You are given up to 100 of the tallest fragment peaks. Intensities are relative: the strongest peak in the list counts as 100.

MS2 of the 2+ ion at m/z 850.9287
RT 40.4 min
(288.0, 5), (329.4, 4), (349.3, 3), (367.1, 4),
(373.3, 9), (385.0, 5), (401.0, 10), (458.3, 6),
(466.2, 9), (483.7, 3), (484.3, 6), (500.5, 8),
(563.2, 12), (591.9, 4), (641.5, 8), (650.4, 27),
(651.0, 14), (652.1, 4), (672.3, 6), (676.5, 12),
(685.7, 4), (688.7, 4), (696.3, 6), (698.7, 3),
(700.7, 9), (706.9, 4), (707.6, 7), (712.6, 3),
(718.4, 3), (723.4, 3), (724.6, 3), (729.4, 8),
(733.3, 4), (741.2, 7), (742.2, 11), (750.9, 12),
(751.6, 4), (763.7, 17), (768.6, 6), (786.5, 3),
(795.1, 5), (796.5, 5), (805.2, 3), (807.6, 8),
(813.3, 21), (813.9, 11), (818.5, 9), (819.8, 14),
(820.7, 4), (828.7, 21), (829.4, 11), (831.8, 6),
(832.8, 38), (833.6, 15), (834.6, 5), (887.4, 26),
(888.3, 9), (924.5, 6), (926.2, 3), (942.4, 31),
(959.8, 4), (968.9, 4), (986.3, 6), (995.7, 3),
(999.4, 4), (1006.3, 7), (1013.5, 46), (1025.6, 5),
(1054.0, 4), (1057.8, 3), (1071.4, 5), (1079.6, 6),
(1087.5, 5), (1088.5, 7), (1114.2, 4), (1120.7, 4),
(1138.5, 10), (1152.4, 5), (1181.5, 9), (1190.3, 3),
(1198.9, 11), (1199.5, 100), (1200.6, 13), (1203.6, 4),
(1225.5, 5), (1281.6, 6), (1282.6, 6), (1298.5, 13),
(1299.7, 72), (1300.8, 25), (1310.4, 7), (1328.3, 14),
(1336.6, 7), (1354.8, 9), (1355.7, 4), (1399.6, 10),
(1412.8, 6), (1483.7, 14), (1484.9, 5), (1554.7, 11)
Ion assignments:
484.3: b5-H2O
563.2: y5
750.9: y13++
807.6: y14++
813.3: y7
924.5: y8-H2O
942.4: y8
1013.5: y9
1025.6: b9
1138.5: b10
1181.5: y10-H2O
1199.5: y10
1200.6: y10 iso1
1225.5: b11
1281.6: y11-NH3
1282.6: y11-NH3 iso1
1298.5: y11
1336.6: b12-H2O
1354.8: b12
1355.7: b12 iso1
1399.6: y12
1483.7: b13
1554.7: b14
Suggested sequence: SLTTVWAEHLSEEAK
Est. probability: 99%
Mods: none | Molecular formula: C75H117N19O26 | Precursor error: +0.7 ppm | Matched intensity: 36% | Residues the ladder does not order: none

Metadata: The peptides come from proteins digested with trypsin. Frag. method: CID. The fragment scans are low resolution (about ±0.5 m/z).